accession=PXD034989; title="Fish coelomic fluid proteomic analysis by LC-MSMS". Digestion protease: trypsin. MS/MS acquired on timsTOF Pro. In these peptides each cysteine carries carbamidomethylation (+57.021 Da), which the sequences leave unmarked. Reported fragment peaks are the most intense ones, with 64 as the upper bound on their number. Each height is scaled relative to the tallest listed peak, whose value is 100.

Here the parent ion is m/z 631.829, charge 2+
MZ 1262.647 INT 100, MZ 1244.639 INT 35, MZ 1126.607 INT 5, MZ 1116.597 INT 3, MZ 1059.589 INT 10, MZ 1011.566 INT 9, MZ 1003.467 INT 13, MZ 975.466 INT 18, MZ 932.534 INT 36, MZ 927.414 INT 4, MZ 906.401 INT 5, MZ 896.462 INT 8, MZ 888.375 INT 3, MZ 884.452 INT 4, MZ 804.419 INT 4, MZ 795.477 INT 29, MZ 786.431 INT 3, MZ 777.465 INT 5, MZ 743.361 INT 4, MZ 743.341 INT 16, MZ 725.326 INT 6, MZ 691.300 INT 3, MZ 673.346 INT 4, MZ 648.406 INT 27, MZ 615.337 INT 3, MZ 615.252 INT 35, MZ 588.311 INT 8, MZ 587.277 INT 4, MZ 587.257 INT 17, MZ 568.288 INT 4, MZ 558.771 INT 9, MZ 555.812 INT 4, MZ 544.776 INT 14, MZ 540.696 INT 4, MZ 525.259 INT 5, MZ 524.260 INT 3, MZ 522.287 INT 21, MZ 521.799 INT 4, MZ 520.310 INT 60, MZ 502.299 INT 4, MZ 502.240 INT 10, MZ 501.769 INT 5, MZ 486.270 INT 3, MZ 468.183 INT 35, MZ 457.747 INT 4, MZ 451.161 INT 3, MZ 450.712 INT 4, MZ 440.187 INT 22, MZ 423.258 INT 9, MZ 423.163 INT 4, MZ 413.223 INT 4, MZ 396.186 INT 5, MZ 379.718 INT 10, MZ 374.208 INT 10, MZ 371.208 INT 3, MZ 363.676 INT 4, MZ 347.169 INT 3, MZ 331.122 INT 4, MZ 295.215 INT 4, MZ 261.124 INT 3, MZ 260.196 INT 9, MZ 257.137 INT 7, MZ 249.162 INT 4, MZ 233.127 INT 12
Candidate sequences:
1. SDQHFKPYLK, 0.99
Chemical formula: C59H87N15O16
Theoretical neutral mass: 1261.6455 Da
Bond coverage: 8 of 9
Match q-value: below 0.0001
Observed mass: 1261.643 Da
Residues the ladder does not order: D2-Q3
Matched peaks:
y2 260.196
y3 423.258
y4 520.310
y5 648.406
y6 795.477
y7 932.534
y9²⁺ 588.311
b3 331.122
b4 468.183
b5 615.252
b6 743.341
b8 1003.467
b8²⁺ 502.240
b9²⁺ 558.771
y4-H2O 502.299
y8-NH3²⁺ 522.287
b4-NH3 451.161
b6-H2O 725.326
a4 440.187
a5 587.257
a8 975.466
p 1262.647
internal PY-CO 233.127
internal PY 261.124
internal PYL 374.208